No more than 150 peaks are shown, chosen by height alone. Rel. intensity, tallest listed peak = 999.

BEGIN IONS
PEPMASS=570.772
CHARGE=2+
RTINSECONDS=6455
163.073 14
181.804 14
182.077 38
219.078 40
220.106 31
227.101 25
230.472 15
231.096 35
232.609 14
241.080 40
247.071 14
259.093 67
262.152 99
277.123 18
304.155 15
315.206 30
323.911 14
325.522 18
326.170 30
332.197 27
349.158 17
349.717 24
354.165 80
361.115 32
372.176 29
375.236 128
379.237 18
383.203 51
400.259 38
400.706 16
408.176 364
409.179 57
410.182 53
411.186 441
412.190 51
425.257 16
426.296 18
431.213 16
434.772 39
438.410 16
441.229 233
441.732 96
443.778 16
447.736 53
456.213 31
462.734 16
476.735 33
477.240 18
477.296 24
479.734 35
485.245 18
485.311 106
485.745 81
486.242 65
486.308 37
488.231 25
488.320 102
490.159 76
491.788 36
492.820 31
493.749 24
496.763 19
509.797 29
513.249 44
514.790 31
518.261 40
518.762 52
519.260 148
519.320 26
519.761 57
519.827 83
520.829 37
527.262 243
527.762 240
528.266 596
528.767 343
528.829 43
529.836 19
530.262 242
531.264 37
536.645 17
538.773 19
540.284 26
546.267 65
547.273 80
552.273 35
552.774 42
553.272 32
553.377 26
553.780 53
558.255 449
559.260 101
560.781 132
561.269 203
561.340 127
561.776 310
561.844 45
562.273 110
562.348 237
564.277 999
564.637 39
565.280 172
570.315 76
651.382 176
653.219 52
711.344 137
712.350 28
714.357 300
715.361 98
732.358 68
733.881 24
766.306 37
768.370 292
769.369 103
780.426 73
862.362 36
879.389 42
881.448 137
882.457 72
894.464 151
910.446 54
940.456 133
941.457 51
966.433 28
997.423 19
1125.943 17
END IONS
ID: DMNEYLLSR
ID confidence: almost certain
Chemical formula: C48H77N13O17S
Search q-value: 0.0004
Protein: Serine/threonine-protein kinase PDIK1L (PDIK1L, Q8N165)
Protein positions: 126-134
Protein's organism: Homo sapiens
Measured neutral mass: 1139.529 Da
Peak annotations: 262.15 is y2, 375.24 is y3, 488.32 is y4, 651.38 is y5, 780.43 is y6, 894.46 is y7, 447.74 is y7(2+), 513.25 is y8(2+), 247.07 is b2, 361.12 is b3, 490.16 is b4, 653.22 is b5, 766.31 is b6, 879.39 is b7, 966.43 is b8, 862.36 is b7-NH3, 219.08 is a2, 561.78 is prec-H2O(2+), 562.27 is prec-H2O(2+) iso1
Likely also present: EELGFRPEY [z=2] - 259.09 is b2, 372.18 is b3, 408.18 is y3, 564.28 is y4, 711.34 is y5, 768.37 is y6, 881.45 is y7

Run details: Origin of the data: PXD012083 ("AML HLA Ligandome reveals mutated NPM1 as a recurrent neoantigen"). This one is from Homo sapiens. The study profiles HLA class I and class II (HLA-DR) ligandomes of primary acute myeloid leukemia tumor samples and two AML cell lines to look for endogenous neoantigens from recurrent shared mutations such as NPM1. Thirteen patient PBMC samples were each measured three times with complementary acquisition methods on an Orbitrap Elite, and the cell lines were measured on a Fusion Lumos. Sample conditions: material: peripheral blood mononuclear cells; clinical group: acute myeloid leukemia; extract: HLA-bound peptides (immunoprecipitation). There was no protease digestion in this experiment. For these spectra the fragmentation method was CID.